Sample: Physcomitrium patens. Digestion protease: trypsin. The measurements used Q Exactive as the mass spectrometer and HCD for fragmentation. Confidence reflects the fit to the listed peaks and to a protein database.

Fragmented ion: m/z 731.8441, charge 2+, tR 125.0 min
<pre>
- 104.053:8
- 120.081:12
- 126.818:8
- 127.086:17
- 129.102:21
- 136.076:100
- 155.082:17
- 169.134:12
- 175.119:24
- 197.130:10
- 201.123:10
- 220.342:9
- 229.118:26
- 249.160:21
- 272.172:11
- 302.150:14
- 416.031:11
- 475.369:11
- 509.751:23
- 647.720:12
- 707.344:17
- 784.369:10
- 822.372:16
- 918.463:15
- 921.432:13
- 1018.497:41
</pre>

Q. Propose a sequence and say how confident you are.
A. IDESPVDGNVFDR
Est. probability: 0.99
Alternative assignments: none

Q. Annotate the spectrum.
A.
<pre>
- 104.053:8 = ?
- 120.081:12 = immonium F
- 126.818:8 = ?
- 127.086:17 = ?
- 129.102:21 = ?
- 136.076:100 = ?
- 155.082:17 = ?
- 169.134:12 = ?
- 175.119:24 = y1
- 197.130:10 = ?
- 201.123:10 = a2
- 220.342:9 = ?
- 229.118:26 = b2
- 249.160:21 = ?
- 272.172:11 = ?
- 302.150:14 = ?
- 416.031:11 = ?
- 475.369:11 = ?
- 509.751:23 = y9++
- 647.720:12 = ?
- 707.344:17 = y6
- 784.369:10 = ?
- 822.372:16 = y7
- 918.463:15 = ?
- 921.432:13 = y8
- 1018.497:41 = y9
</pre>

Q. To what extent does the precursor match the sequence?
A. The error is 0.0 ppm, given a calculated m/z of 731.8441.

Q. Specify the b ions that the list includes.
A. b2.

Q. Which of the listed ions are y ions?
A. y1, y6, y7, y8 and y9.